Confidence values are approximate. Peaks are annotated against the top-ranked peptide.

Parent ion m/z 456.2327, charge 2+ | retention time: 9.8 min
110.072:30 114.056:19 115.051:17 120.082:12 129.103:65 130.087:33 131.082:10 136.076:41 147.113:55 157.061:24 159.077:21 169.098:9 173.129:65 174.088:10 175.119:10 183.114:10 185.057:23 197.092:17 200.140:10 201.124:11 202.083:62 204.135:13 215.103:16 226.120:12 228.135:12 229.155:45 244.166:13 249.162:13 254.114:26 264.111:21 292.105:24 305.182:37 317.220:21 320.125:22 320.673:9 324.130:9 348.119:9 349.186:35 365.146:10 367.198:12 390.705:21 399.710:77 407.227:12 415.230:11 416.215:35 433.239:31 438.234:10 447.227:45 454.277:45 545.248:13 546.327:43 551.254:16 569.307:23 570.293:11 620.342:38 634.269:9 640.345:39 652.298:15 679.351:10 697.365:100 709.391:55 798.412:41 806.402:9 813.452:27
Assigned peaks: y1 = 147.113 | y3 = 317.220 | y4 = 454.277 | y5 = 569.307 | y6 = 640.345 | y6²⁺ = 320.673 | y7 = 697.365 | y7²⁺ = 349.186 | y8 = 798.412 | y8²⁺ = 399.710 | b1 = 114.056 | b2 = 215.103 | y1-H2O = 129.103 | y1-NH3 = 130.087 | y7-H2O = 679.351 | y8-H2O²⁺ = 390.705 | b2-H2O = 197.092 | b3-H2O = 254.114 | prec-H2O²⁺ = 447.227 | internal TG-CO = 131.082 | internal TG = 159.077 | internal ADH = 324.130 | immonium H = 110.072
Putative peptide: [Acetyl]-ATGADHGLK (prob. 0.99)
Formula: C38H62N12O14; Calculated mass: 910.4508 Da; Mass error: +0.0 ppm; Intensity explained: 47%; Residues whose order the peaks leave open: G7-L8

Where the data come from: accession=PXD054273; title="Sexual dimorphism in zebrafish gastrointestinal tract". The specimen is from Danio rerio. For digestion, trypsin was used. Spectra from Q Exactive HF, fragmentation method HCD.